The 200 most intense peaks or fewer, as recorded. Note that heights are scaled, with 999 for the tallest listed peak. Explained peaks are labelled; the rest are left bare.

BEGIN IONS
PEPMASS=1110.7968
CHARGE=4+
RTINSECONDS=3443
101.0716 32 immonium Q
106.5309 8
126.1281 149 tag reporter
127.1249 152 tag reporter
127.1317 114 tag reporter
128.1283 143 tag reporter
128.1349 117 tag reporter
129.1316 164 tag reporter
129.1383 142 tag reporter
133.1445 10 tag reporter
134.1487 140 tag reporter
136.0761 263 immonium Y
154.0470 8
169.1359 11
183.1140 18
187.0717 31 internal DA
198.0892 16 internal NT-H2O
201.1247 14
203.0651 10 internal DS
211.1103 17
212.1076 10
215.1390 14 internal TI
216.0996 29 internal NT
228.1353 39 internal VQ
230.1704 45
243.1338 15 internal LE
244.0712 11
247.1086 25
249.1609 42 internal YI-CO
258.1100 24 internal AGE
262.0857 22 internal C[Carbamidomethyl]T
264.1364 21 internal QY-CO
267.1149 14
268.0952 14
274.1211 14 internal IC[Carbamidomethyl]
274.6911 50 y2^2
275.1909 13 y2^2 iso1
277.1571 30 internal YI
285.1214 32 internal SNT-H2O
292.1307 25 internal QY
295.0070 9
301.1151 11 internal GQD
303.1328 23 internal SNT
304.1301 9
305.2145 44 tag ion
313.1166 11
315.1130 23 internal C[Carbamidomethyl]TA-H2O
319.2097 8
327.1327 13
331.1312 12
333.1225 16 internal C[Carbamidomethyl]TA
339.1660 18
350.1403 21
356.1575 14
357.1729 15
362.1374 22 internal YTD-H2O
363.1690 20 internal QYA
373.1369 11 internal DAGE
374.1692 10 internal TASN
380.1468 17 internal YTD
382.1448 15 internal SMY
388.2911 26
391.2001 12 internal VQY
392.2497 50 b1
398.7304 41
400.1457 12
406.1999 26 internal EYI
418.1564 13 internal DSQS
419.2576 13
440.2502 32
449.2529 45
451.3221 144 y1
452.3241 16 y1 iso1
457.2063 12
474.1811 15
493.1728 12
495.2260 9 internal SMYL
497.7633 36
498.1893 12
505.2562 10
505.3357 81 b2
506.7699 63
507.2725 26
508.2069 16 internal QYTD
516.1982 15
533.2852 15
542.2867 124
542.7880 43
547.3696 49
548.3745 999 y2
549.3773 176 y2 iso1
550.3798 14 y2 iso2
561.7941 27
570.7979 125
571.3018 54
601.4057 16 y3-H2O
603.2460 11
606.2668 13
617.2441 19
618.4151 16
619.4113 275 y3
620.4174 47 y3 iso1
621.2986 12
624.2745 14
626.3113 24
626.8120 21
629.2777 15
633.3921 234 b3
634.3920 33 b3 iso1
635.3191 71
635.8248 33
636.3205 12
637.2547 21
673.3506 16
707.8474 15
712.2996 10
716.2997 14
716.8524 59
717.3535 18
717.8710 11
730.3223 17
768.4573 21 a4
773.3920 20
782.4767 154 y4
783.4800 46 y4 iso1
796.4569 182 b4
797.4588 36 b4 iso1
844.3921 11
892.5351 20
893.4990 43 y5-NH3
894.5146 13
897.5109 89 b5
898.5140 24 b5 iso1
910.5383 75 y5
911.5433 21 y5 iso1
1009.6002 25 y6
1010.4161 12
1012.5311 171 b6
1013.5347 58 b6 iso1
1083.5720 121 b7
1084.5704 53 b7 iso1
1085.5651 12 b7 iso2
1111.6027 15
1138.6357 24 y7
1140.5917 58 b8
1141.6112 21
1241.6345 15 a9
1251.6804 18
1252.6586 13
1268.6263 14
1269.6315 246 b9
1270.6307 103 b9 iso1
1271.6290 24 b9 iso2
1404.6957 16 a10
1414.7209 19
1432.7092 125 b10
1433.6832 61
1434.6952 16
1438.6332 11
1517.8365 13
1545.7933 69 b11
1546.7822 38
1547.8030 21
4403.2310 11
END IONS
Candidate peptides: {"[TMTpro]-SIQYTDAGEYIC[Carbamidomethyl]TASNTIGQDSQSMYLEVQYAPK[TMTpro]": "99%"}
Modified residues: a TMTpro tag on the N-terminus, carbamidomethylation on C12 and a TMTpro tag on K34
Calculated mass: 4439.1434 Da
Matched intensity: 76%
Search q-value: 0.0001
From protein: Neural cell adhesion molecule 1 (Ncam1, A0A0A6YY91)
Organism: Mus musculus

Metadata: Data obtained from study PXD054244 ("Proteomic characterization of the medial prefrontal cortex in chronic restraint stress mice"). The sample under study is from Mus musculus. Conditions of this sample: material: medial prefrontal cortex. Proteolysis: trypsin. Data were collected on Orbitrap Fusion Lumos.